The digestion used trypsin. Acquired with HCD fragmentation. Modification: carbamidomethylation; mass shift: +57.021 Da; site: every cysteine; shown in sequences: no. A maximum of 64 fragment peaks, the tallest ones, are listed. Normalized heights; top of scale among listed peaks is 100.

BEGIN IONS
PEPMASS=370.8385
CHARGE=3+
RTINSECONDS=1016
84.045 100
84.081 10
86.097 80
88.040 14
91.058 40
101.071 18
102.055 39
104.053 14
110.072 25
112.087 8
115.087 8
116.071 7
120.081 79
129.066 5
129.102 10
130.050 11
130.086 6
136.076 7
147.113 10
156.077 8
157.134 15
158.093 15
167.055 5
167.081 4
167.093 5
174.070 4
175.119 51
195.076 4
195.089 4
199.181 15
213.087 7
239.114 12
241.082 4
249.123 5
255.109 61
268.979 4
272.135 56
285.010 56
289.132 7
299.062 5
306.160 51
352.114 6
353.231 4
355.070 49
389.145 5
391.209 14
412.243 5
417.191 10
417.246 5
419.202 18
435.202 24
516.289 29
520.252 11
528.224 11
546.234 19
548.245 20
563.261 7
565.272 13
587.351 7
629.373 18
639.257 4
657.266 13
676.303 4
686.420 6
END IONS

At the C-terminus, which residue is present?
Arginine, written R.

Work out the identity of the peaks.
175.119 [y1+ +R] | 306.160 [y2+ +M] | 435.202 [y3+ +E] | 563.261 [y4+ +Q] | 272.135 [b2+ +DR] | 419.202 [b3+ +F] | 548.245 [b4+ +E] | 676.303 [b5+ +Q] | 158.093 [y1-NH3+] | 289.132 [y2-NH3+] | 417.191 [y3-H2O+] | 546.234 [y4-NH3+] | 255.109 [b2-NH3+] | 88.040 [a1+] | 391.209 [a3+] | 520.252 [a4+] | 84.045 [imm. E-H2O] | 101.071 [imm. Q] | 102.055 [imm. E] | 104.053 [imm. M] | 112.087 [imm. R-NH3] | 120.081 [imm. F]

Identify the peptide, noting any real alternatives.
DRFEQEMR (prob. 99%)

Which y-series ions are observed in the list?
y1, y2, y3 and y4.

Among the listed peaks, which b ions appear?
b2, b3, b4 and b5.

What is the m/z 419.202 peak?
The ion b3+ accounts for m/z 419.202: the first 3 residues (DRF), charge 1+.

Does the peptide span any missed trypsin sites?
n = 1; after R2.